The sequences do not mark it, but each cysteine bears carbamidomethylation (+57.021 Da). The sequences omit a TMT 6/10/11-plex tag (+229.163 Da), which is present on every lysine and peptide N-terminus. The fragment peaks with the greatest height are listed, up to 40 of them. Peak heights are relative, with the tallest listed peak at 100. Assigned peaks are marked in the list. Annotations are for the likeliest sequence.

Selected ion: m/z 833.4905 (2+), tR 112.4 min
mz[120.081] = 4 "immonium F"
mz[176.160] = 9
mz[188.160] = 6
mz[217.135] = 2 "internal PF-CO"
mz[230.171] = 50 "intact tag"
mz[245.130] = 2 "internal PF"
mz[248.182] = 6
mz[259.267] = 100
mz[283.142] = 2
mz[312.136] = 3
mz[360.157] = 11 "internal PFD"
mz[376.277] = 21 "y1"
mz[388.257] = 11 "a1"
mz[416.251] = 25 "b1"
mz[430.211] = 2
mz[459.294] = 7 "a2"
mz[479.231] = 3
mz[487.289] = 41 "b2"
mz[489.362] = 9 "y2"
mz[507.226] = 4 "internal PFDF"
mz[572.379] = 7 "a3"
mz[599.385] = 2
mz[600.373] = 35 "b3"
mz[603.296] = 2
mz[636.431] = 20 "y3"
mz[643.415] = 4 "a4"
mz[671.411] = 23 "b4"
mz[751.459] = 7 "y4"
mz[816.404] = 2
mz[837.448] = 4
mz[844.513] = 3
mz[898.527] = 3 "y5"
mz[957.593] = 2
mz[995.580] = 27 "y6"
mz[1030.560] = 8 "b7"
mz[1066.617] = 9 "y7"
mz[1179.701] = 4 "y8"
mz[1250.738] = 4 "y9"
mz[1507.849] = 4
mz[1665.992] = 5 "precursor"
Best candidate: WALAPFDFLK
How sure: secure, 99%
Runners-up: none
Modifications: only the fixed ones
Formula: C78[13C]8H126N14[15N]2O17
Monoisotopic mass: 1664.9696 Da
Explained intensity: 70%
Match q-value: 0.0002
Precursor neutral mass: 1664.966 Da
Stretches of unproven order: none

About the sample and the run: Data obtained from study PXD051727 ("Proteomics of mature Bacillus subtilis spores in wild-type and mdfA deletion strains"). Sampled organism(s): Bacillus subtilis PY79. Recorded for this sample: strain: PY79; material: mature spores; extract: high pH reversed-phase peptide fraction; fraction: 8. Digestion: trypsin. MS instrument: Orbitrap Fusion.